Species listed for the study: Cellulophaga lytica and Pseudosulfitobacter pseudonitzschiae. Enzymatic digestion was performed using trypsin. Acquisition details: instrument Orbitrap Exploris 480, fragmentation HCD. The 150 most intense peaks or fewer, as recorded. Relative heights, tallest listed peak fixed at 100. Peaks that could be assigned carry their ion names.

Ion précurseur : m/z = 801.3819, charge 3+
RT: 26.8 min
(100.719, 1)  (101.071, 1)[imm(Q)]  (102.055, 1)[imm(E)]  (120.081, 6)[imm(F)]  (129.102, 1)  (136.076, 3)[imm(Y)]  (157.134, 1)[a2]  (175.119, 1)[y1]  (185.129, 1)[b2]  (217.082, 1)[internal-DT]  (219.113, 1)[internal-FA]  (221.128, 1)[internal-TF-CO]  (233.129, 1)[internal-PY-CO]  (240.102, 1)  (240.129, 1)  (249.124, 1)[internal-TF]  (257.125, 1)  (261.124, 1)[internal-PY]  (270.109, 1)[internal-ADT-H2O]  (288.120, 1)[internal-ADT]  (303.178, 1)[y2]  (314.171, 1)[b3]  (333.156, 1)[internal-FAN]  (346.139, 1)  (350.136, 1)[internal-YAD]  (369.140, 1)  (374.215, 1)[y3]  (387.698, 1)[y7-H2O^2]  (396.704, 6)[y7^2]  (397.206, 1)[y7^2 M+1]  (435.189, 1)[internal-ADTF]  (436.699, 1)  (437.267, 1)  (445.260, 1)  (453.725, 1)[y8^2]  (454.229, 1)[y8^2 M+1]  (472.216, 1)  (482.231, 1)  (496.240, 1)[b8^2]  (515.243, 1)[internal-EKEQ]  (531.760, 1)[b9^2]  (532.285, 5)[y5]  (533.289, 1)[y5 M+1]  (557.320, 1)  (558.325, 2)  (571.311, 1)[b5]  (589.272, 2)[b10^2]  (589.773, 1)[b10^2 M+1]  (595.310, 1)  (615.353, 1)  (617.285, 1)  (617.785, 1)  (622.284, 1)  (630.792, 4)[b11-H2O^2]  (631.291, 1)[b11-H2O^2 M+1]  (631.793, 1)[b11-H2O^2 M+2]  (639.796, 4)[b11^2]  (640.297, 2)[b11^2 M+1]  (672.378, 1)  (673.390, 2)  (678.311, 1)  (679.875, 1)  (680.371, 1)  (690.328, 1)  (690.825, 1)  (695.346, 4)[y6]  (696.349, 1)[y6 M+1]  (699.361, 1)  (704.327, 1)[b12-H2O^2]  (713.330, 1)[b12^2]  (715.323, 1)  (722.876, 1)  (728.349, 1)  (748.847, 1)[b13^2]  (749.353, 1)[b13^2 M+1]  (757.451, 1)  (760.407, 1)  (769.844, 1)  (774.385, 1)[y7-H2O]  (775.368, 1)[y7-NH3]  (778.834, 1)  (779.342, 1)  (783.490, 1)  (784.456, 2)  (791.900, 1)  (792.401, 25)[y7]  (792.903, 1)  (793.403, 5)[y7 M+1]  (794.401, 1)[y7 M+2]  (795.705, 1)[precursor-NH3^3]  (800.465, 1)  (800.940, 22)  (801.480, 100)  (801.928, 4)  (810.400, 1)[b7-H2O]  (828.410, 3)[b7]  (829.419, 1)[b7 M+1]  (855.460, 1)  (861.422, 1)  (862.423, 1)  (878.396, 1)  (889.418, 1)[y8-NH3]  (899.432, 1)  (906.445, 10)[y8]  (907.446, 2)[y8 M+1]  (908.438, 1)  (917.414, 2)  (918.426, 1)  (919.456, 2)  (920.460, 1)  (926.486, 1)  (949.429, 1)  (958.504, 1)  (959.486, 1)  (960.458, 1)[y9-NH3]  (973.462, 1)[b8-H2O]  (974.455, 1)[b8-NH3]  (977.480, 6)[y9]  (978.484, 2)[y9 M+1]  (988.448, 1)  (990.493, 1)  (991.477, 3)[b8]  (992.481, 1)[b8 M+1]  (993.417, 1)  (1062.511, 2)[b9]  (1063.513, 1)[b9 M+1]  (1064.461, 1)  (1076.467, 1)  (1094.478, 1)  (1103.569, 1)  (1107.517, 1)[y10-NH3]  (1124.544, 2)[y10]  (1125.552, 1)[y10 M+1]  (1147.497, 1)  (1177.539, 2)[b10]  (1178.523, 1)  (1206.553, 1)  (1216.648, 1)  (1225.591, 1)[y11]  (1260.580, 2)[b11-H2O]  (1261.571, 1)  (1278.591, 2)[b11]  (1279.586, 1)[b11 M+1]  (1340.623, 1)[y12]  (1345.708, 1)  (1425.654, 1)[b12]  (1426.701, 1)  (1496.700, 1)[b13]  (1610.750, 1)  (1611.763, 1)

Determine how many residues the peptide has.
Number of residues: 21.

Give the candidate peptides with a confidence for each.
LAEKEQEYADTFANPYSAAQR (99%)

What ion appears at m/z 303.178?
Ion: y2. m/z: 303.178. Corresponds to the last 2 residues (QR), charge 1+.

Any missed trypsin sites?
Yes, 1: after K4.

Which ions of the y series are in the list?
y1, y2, y3, y5, y6, y7, y8, y9, y10, y11 and y12.